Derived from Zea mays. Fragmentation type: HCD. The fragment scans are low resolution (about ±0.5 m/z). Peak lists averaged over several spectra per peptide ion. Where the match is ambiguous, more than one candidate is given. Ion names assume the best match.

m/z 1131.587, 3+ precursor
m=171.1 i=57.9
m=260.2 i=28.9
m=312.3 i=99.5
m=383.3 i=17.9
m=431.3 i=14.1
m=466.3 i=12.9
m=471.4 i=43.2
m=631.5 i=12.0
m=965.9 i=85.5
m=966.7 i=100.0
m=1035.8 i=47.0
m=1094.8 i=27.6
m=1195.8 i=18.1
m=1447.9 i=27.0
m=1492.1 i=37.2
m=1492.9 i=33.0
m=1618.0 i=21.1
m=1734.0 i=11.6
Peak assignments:
ion	m/z
a2	171.1
y2	260.2
b3	312.3
a4	383.3
y9 or y18(2+)	965.9
y10 or y20(2+)	1094.8
y11	1195.8
y13	1447.9
y27(2+)	1492.1
y15	1618.0
Leading candidate: VVLVSSYQSLEEQPTN[Deamidated]GIHDTEPAVEVPLLK, probability 70%; or VVLVSSYQ[Deamidated]SLEEQPTNGIHDTEPAVEVPLLK, probability 10%; or VVLVSSYQSLEEQ[Deamidated]PTNGIHDTEPAVEVPLLK, probability 10%